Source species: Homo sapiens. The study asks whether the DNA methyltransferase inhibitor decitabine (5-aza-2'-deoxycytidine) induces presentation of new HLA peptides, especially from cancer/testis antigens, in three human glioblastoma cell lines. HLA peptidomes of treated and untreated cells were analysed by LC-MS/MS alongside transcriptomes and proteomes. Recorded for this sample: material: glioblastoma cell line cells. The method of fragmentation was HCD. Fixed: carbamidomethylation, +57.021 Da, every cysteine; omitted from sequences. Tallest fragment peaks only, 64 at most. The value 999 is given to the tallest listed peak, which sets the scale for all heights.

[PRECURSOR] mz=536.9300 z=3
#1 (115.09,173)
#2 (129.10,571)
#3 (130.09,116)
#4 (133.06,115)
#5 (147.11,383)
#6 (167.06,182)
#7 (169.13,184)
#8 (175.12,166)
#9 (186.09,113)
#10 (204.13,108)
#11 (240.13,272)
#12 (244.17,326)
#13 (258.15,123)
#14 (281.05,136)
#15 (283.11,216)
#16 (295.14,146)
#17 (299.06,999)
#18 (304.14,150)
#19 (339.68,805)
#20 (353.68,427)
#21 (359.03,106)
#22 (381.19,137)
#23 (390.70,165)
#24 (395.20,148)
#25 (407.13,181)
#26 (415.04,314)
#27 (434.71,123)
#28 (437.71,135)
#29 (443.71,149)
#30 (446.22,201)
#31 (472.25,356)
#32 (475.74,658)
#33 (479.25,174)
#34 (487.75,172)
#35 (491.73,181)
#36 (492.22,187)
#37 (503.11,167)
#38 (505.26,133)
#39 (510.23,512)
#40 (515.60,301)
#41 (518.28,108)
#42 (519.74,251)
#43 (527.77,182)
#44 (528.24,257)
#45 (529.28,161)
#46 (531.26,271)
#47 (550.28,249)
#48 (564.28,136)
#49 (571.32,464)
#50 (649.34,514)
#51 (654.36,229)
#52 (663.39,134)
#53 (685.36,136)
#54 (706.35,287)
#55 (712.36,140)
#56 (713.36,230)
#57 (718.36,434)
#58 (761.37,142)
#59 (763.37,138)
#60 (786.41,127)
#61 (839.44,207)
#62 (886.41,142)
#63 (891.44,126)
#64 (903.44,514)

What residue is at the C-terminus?
The residue is lysine (K).

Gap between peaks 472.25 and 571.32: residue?
Gap of 99.07 observed, consistent with residue mass 99.07 for valine (V).

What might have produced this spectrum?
{"KEHDPVGQM(ox)VNNPK": "99%"}

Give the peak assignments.
129.10 y(1)-H2O+, 903.44 y(8)+, 510.23 b(4)+, 571.32 y(5)+, 718.36 y(6)+, 353.68 b(6)++, 147.11 y(1)+, 472.25 y(4)+, 244.17 y(2)+, 515.60 p-CH4SO+++, 706.35 b(6)+, 240.13 b(2)-H2O+, 531.26 p-NH3+++, 519.74 b(9)++, 550.28 y(10)++, 654.36 y(6)-CH4SO+, 839.44 y(8)-CH4SO+, 446.22 b(8)++, 492.22 b(4)-H2O+, 304.14 b(5)++, 443.71 y(8)-NH3++, 395.20 b(3)+, 295.14 b(5)-H2O++, 886.41 y(8)-NH3+, 763.37 b(7)+, 437.71 b(8)-NH3++, 891.44 b(8)+, 258.15 b(2)+, 130.09 y(1)-NH3+, 186.09 GQ internal, 518.28 y(10)-CH4SO++

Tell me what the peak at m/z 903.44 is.
Peak at m/z 903.44, assigned y(8)+: the last 8 residues (GQMVNNPK), charge 1+.

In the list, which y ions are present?
y1, y2, y4, y5, y6, y8 and y10.

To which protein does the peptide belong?
Exportin-2 (CSE1L, P55060), residues 912 to 925.

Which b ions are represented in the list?
b2, b3, b4, b5, b6, b7, b8 and b9.